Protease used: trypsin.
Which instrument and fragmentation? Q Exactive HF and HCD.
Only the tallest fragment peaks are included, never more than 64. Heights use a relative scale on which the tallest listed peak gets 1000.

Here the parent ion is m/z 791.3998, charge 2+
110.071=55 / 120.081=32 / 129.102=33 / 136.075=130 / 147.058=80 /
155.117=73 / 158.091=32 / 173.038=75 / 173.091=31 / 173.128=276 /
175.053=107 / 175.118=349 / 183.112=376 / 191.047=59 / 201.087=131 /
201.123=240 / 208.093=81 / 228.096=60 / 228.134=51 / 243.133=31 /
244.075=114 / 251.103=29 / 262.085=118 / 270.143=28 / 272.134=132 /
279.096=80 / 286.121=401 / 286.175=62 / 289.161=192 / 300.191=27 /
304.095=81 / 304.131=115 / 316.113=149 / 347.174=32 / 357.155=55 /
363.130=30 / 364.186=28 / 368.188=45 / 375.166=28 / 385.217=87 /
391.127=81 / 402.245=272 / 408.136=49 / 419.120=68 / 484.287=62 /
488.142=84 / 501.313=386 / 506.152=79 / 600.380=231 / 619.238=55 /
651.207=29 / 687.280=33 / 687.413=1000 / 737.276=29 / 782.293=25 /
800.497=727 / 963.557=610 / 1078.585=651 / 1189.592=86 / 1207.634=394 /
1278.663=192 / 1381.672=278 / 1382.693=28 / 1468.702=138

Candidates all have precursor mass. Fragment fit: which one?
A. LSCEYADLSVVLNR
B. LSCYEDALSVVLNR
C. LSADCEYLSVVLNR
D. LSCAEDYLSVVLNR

D, i.e. LSCAEDYLSVVLNR.

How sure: 99%
Assigned peaks:
136.075 imm. Y
147.058 CA-CO internal
158.091 y1-NH3
173.038 SC-H2O internal
173.091 AE-CO internal
173.128 a2
175.053 CA internal
175.118 y1
183.112 b2-H2O
191.047 SC internal
201.087 AE internal
201.123 b2
228.134 LN internal
244.075 SCA-H2O internal
251.103 DY-CO internal
262.085 SCA internal
272.134 y2-NH3
279.096 DY internal
286.121 b3-H2O
286.175 SVV internal
289.161 y2
300.191 LSV internal
304.095 CAE internal
304.131 b3
316.113 AED internal
347.174 a4
357.155 b4-H2O
364.186 YLS internal
375.166 b4
385.217 y3-NH3
391.127 SCAE internal
402.245 y3
408.136 EDY internal
419.120 CAED internal
484.287 y4-NH3
501.313 y4
600.380 y5
619.238 b6
687.413 y6
782.293 b7
800.497 y7
963.557 y8
1078.585 y9
1207.634 y10
1278.663 y11
1381.672 y12
1468.702 y13